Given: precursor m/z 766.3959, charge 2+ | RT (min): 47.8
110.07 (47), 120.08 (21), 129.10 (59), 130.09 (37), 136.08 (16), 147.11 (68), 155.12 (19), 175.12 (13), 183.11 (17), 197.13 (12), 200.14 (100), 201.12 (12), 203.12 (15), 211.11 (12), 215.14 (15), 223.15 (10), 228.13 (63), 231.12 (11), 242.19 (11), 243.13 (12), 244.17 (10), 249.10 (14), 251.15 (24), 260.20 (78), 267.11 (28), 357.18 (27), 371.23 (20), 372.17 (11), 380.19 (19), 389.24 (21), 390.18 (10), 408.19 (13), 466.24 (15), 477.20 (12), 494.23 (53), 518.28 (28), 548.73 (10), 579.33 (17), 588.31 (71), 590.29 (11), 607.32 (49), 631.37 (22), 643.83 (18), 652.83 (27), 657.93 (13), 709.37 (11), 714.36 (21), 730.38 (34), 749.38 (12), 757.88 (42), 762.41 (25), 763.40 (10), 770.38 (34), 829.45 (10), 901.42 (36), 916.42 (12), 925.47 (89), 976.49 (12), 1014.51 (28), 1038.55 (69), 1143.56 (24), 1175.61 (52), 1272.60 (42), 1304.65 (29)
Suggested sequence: NLEHLYMIEELK - 99%
Modifications: none; Elemental formula: C69H110N16O21S; Error: +1.3 ppm; Matched intensity: 84%; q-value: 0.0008; From protein: Uncharacterized protein (PSYICH_LOCUS1754, A0A9P0CJC7); Residues: 151-162; Precursor neutral mass: 1530.777 Da; Specificity: one end was not made by the enzyme; Order not shown by the fragments: none
Assignments:
110.07 47 H immonium
120.08 21 unknown
129.10 59 y1-H2O
130.09 37 y1-NH3
136.08 16 Y immonium
147.11 68 y1
155.12 19 unknown
175.12 13 unknown
183.11 17 unknown
197.13 12 unknown
200.14 100 a2
201.12 12 unknown
203.12 15 unknown
211.11 12 b2-NH3
215.14 15 internal-LE-CO
223.15 10 internal-HL-CO
228.13 63 b2
231.12 11 unknown
242.19 11 y2-H2O
243.13 12 internal-LE
244.17 10 unknown
249.10 14 internal-EH-H2O
251.15 24 internal-HL
260.20 78 y2
267.11 28 internal-EH
357.18 27 b3
371.23 20 y3-H2O
372.17 11 internal-IEE
380.19 19 internal-LEH
389.24 21 y3
390.18 10 unknown
408.19 13 unknown
466.24 15 a4
477.20 12 b4-NH3
494.23 53 b4
518.28 28 y4
548.73 10 unknown
579.33 17 a5
588.31 71 y9++
590.29 11 b5-NH3
607.32 49 b5
631.37 22 y5
643.83 18 y10-H2O++
652.83 27 y10++
657.93 13 unknown
709.37 11 y11++
714.36 21 unknown
730.38 34 unknown
749.38 12 unknown
757.88 42 prec-NH3++
762.41 25 y6
763.40 10 unknown
770.38 34 b6
829.45 10 unknown
901.42 36 b7
916.42 12 unknown
925.47 89 y7
976.49 12 unknown
1014.51 28 b8
1038.55 69 y8
1143.56 24 b9
1175.61 52 y9
1272.60 42 b10
1304.65 29 y10

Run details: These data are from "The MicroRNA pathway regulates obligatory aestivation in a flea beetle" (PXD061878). organism=Psylliodes chrysocephalus. Sample conditions: material: whole body, adult females (pool of 4). Enzyme used for proteolysis: trypsin. The instrument in this experiment was Q Exactive; ions were fragmented by HCD.